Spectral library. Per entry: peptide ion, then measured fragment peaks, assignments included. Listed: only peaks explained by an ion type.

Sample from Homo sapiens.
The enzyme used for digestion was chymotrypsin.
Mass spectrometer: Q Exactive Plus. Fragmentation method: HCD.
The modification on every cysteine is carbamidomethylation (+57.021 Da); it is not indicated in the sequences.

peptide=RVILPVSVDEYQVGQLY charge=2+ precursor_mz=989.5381
```
> 101.071|25 immonium Q
> 102.055|25 immonium E
> 136.076|100 immonium Y
> 182.081|21 y1
> 285.156|27 int QVG
> 295.165|25 y2
> 299.171|27 int GQL
> 369.260|20 b3
> 454.350|11 a4
> 482.344|63 b4
> 554.819|22 b10^2
> 636.354|12 b11^2
> 678.464|31 b6
> 700.375|19 b12^2
> 749.909|13 b13^2
> 765.488|12 b7
> 864.557|18 b8
> 898.985|15 b16^2
> 979.578|20 b9
> 1108.636|56 b10
> 1271.693|31 b11
> 1399.755|42 b12
> 1498.820|36 b13
```
Conf.: high, 99%

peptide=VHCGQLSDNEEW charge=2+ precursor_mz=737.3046
```
> 101.071|12 immonium Q
> 102.055|39 immonium E
> 110.072|19 immonium H
> 159.091|52 immonium W
> 205.097|100 y1
> 237.135|38 b2
> 316.128|91 y2-H2O
> 346.117|18 int CGQ
> 397.166|23 b3
> 506.221|12 b9^2
> 570.741|29 b10^2
> 582.244|46 b5
> 667.334|12 a6
> 695.328|75 b6
> 764.351|15 b7-H2O
> 782.358|20 b7
> 897.385|37 b8
> 1011.428|31 b9
> 1123.450|11 b10-NH3
> 1140.471|50 b10
> 1252.490|13 b11-NH3
> 1269.516|58 b11
```
Conf.: high, 99%

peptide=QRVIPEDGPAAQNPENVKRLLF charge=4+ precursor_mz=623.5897
```
> 101.071|7 a1
> 120.081|13 immonium F
> 127.087|8 int GP-CO
> 141.102|8 int PA-CO
> 155.081|8 int GP
> 166.086|9 y1
> 169.096|8 int PA
> 199.107|11 int PE-CO
> 200.102|13 int AQ
> 226.118|5 int GPA
> 227.102|18 int PE
> 243.108|7 int QN
> 285.166|8 b2
> 297.689|7 b5^2
> 314.145|6 int AQN
> 341.145|6 int NPE
> 342.127|20 int PED
> 384.234|12 b3
> 399.151|11 int PEDG
> 448.235|5 b8^2
> 469.323|16 a4
> 480.293|9 b4-NH3
> 487.753|5 b9-H2O^2
> 496.201|5 int PEDGP
> 496.761|6 b9^2
> 497.318|100 b4
> 532.965|30 y14^3
> 533.300|35 y14^3 isotope
> 548.350|7 y4
> 558.332|26 y9^2
> 606.840|5 y10-NH3^2
> 615.353|25 y10^2
> 670.378|9 y11-H2O^2
> 670.872|17 y11-NH3^2
> 676.451|9 y5
> 679.383|15 y11^2
> 714.900|35 y12^2
> 723.414|20 b6
> 750.418|31 y13^2
> 798.942|25 y14^2
> 827.456|10 y15^2
> 838.440|27 b7
> 877.449|11 b8-H2O
> 889.558|11 y7
> 895.460|40 b8
> 1115.653|32 y9
> 1229.698|10 y10
```
Conf.: high, 99%

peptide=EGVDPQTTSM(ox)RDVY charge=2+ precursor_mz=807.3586
```
> 101.071|7 immonium Q
> 136.075|6 immonium Y
> 169.061|8 b2-H2O
> 182.081|14 y1
> 187.071|39 b2
> 215.102|12 int VD
> 226.119|49 int PQ
> 268.129|37 b3-H2O
> 272.125|7 int GVD
> 286.139|8 b3
> 309.155|8 int PQT-H2O
> 327.166|12 int PQT
> 341.146|6 int DPQ
> 383.157|28 b4-H2O
> 401.165|24 b4
> 552.276|6 y4
> 575.278|20 y10-CH4SO^2
> 598.278|21 y10-H2O^2
> 598.771|20 y10-NH3^2
> 607.279|100 y10^2
> 626.279|10 b6
> 664.788|11 y11^2
> 667.289|6 b12^2
> 699.317|7 y5
> 708.302|7 b13-NH3^2
> 709.308|12 b7-H2O
> 716.826|8 b13^2
> 722.344|10 y6-CH4SO
> 727.323|7 b7
> 786.347|27 y6
> 887.390|36 y7
> 988.438|54 y8
> 1116.485|12 y9
> 1149.553|42 y10-CH4SO
> 1195.534|7 y10-H2O
> 1213.552|81 y10
> 1328.584|16 y11
```
Conf.: high, 99%